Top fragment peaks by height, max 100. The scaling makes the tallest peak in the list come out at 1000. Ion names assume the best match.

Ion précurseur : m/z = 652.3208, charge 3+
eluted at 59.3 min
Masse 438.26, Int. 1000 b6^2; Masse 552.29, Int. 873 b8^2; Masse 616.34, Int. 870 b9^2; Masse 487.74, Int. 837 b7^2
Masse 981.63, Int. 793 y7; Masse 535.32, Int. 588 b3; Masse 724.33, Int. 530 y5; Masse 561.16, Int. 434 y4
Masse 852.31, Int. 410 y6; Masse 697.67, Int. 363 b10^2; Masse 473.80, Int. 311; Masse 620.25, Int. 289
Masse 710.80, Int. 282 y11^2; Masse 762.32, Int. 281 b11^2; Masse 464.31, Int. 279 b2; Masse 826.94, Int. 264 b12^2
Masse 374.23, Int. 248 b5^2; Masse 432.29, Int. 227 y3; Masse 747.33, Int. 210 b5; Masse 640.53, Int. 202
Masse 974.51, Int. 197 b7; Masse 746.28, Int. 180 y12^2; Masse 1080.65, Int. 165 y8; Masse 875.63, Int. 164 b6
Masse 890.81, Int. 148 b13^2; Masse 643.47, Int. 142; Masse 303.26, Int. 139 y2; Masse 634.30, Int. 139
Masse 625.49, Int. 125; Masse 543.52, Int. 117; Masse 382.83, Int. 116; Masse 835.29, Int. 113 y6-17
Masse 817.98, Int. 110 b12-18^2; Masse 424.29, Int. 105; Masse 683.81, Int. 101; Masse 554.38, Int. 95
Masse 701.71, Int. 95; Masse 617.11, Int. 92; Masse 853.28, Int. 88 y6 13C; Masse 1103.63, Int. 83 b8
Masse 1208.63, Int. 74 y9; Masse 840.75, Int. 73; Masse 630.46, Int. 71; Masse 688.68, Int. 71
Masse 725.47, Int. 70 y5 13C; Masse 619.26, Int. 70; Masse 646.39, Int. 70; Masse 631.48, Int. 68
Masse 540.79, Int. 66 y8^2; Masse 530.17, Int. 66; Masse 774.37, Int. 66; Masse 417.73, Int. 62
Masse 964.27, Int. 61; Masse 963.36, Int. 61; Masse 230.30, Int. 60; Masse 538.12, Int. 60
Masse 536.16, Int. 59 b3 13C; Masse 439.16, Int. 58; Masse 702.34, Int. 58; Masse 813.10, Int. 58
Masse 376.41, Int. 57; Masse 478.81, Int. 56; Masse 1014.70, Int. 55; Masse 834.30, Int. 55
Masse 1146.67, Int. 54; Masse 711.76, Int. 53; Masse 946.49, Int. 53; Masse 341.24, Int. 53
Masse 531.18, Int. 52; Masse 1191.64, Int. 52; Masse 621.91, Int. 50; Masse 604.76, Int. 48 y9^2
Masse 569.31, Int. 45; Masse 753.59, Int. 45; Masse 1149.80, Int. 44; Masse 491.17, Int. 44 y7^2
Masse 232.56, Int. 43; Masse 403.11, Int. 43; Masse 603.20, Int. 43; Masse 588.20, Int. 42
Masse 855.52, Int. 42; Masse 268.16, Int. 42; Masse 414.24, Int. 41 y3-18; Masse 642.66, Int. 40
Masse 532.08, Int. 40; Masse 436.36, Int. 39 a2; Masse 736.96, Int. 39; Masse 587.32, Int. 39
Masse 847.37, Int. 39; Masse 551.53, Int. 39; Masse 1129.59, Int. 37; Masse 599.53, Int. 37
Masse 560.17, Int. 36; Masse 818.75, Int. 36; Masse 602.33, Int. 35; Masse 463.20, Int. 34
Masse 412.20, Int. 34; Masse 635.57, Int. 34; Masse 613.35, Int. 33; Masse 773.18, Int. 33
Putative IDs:
1) (tmt)-PHAPDQVEQYEEQR: 99%
PTMs: a TMT 6/10/11-plex tag on the N-terminus
Chemical formula: C81[13C]4H128N23[15N]O29
Theoretical neutral mass: 1953.9384 Da
Mass error: +1.1 ppm
Matched intensity: 70%
Cleavages seen: 11 of 13
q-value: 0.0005
Protein's organism: Paratrimastix pyriformis
Order not shown by the fragments: P1-H2, P4-D5

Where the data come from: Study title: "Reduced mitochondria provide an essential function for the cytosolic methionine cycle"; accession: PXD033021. Sample from Paratrimastix pyriformis. Experimental condition: material: cells; tmt channels: differential centrifugation subcellular fractions (LOPIT). Proteolysis was carried out with trypsin. Data were collected with CID fragmentation on Orbitrap Fusion. Expect fragment mass errors of up to 0.5 m/z.